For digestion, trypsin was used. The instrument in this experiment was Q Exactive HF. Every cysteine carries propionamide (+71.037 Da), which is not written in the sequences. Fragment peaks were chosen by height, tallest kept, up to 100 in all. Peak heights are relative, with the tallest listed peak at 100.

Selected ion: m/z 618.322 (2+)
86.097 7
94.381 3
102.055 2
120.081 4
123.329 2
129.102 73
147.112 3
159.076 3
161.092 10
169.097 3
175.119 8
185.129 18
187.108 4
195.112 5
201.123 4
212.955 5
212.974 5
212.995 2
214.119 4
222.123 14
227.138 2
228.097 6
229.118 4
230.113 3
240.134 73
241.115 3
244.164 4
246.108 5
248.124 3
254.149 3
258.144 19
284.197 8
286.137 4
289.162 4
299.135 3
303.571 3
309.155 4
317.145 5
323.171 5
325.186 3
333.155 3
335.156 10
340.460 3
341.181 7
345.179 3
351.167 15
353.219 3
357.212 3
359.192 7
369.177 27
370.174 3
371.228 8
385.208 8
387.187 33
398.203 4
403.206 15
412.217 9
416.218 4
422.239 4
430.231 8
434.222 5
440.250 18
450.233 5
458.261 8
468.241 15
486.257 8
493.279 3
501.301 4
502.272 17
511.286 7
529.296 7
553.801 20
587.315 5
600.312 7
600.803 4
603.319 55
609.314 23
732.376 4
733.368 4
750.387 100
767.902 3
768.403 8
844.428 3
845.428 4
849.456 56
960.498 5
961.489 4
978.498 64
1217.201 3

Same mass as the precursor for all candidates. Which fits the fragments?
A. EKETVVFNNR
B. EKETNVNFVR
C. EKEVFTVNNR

C, peptide EKEVFTVNNR.

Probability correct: 99%
Peaks accounted for: 175.119 (y1) | 289.162 (y2) | 403.206 (y3) | 502.272 (y4) | 603.319 (y5) | 750.387 (y6) | 849.456 (y7) | 978.498 (y8) | 553.801 (y9^2+) | 258.144 (b2) | 387.187 (b3) | 486.257 (b4) | 732.376 (y6-H2O) | 733.368 (y6-NH3) | 240.134 (b2-H2O) | 241.115 (b2-NH3) | 369.177 (b3-H2O) | 468.241 (b4-H2O) | 102.055 (a1) | 359.192 (a3) | 458.261 (a4) | 609.314 (prec-H2O^2+) | 201.123 (internal TV) | 214.119 (internal VN) | 229.118 (internal EV) | 357.212 (internal KEV) | 120.081 (Imm-F)